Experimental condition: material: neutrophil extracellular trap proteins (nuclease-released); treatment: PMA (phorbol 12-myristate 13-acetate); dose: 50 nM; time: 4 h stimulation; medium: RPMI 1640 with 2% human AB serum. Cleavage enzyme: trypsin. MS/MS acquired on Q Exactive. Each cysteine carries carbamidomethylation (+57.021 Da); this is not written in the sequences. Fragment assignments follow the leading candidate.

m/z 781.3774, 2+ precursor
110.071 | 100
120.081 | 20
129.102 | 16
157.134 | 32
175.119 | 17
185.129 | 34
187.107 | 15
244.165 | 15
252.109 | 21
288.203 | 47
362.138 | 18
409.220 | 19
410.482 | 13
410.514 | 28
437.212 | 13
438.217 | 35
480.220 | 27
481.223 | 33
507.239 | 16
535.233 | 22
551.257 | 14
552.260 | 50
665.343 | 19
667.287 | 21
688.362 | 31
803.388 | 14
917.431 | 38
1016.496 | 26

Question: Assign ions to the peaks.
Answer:
175.119 y1 +R
288.203 y2 +L
688.362 y6
803.388 y7 +D
917.431 y8 +N
1016.496 y9 +V
185.129 b2 +AL
157.134 a2
362.138 int(VDM[+15.9949])

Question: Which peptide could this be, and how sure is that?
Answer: ALVDM[+15.9949]VNDGVEDLR
Chance of being right: 99%

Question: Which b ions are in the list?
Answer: b2.